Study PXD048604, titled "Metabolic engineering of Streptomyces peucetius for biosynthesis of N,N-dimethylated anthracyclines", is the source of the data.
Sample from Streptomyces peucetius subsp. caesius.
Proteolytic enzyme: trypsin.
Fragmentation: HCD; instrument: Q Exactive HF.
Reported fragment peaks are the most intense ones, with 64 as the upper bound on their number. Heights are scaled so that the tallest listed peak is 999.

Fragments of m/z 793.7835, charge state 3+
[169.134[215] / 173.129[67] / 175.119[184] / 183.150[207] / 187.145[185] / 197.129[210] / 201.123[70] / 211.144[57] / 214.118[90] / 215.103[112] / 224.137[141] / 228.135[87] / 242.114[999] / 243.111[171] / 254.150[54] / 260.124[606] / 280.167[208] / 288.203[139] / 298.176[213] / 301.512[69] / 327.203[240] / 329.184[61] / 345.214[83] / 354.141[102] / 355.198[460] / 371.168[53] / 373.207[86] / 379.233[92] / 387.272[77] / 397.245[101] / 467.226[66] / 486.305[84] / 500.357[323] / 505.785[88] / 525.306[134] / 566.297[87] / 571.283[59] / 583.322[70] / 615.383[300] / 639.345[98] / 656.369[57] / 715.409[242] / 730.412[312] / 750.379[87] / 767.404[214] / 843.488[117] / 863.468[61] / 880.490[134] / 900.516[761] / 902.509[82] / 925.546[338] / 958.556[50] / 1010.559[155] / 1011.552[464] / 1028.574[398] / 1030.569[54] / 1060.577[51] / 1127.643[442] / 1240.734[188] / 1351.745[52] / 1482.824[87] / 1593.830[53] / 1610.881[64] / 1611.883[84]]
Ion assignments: 242.114 -> b3-H2O+, 900.516 -> y8+, 260.124 -> b3+, 1011.552 -> b10+, 355.198 -> b4-H2O+, 1127.643 -> y10+, 1028.574 -> y9+, 500.357 -> y4+, 730.412 -> y6+, 615.383 -> y5+, 169.134 -> int. PV-CO, 298.176 -> int. PVT, 197.129 -> int. PV, 280.167 -> int. PVT-H2O, 183.150 -> int. IP-CO, 1240.734 -> y11+, 175.119 -> y1+, 243.111 -> int. QN, 1010.559 -> y9-H2O+, 288.203 -> y2+, 880.490 -> b9-NH3+, 525.306 -> int. PVTVQ, 843.488 -> y7+, 397.245 -> int. PVTV, 639.345 -> int. PVTVQN, 505.785 -> y9-H2O++, 228.135 -> int. VQ, 1482.824 -> y13+, 373.207 -> b4+, 1611.883 -> y14+ isotope, 345.214 -> a4+, 387.272 -> y3+, 201.123 -> int. VT, 173.129 -> int. VT-CO, 1610.881 -> y14+, 329.184 -> int. TVQ, 211.144 -> int. IP, 371.168 -> int. QNQ, 1351.745 -> b13+
Best hit: SATIPVTVQNQLVQGIDDLVLR (prob. 0.99)
Mods: none
Theoretical neutral mass: 2378.3169 Da
Precursor error: +4.9 ppm
Matched intensity: 76%
Bond coverage: 16 of 21
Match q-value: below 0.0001
From protein: DUF6049 family protein (OGH68_18560, A0ABY6I8H9)
Neutral mass: 2378.329 Da